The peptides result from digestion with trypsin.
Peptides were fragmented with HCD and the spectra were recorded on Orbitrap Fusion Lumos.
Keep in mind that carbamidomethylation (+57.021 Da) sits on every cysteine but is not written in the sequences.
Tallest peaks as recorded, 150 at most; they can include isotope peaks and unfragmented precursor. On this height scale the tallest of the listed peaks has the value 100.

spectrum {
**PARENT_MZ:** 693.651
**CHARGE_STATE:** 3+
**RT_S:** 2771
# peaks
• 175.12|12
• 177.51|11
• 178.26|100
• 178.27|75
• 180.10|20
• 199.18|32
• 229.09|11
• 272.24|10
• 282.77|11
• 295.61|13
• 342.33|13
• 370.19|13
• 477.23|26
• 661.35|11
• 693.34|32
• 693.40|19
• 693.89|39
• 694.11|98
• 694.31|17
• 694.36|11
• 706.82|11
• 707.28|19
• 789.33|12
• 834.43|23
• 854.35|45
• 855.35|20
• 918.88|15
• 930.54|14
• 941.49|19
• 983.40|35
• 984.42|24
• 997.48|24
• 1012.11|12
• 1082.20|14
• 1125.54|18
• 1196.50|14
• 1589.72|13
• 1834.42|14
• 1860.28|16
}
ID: ILNNGHSFNVEFDDSQDK, probability 90%
Elemental formula: C89H131N25O33 | Bond coverage: 6 of 17 | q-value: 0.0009 | Neutral mass: 2077.931 Da
Peak identities:
mz,ion
854.35,y7
983.40,y8
199.18,a2
477.23,y4
997.48,b9
855.35,y7 isotope
707.28,y6
1196.50,y10